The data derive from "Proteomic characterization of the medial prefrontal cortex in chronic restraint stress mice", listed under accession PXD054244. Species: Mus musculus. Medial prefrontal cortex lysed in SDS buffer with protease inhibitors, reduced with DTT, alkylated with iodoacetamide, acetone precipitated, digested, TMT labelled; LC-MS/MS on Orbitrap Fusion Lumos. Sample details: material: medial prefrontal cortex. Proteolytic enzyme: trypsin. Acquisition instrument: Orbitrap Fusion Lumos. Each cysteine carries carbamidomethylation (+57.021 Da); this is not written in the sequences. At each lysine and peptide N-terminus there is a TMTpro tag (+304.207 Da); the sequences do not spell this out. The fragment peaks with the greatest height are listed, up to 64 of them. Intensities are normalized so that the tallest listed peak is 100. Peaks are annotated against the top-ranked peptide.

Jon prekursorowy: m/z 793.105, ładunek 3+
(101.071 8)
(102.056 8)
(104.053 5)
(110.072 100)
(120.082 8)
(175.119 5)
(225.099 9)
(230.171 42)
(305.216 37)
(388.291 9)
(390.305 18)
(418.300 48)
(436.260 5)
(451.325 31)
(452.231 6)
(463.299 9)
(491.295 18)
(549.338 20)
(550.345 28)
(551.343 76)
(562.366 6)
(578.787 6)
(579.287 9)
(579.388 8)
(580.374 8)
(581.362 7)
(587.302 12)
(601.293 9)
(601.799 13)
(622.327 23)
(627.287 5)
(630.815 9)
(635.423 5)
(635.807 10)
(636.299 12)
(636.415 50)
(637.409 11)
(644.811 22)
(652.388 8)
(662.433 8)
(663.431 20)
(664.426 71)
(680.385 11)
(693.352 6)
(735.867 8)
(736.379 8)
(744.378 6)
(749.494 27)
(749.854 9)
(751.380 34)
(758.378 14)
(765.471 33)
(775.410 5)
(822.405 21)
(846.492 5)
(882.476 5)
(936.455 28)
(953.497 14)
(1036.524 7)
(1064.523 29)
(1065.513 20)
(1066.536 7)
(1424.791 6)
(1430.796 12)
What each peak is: y1 at 451.325; y2 at 579.388; y4 at 749.494; b1 at 491.295; b2 at 622.327; b3 at 751.380; b4 at 822.405; b5 at 936.455; b6 at 1064.523; b7²⁺ at 601.293; b8²⁺ at 644.811; b10²⁺ at 758.378; y10-NH3 at 1424.791; b8-H2O²⁺ at 635.807; b8-NH3²⁺ at 636.299; b10-NH3²⁺ at 749.854; a1 at 463.299; a6 at 1036.524; HSLN internal at 452.231; imm. Q at 101.071; imm. E at 102.056; imm. M at 104.053; imm. H at 110.072; tag ion at 305.216; b7²⁺ 13C at 601.799
Sequence: WMEANQHSLNILGQK
Match probability: 0.99
Modified residues: only the fixed ones
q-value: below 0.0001
Protein match: RNA-binding protein 10 (Rbm10, Q99KG3)
Order not shown by the fragments: L9-N10, L12-G13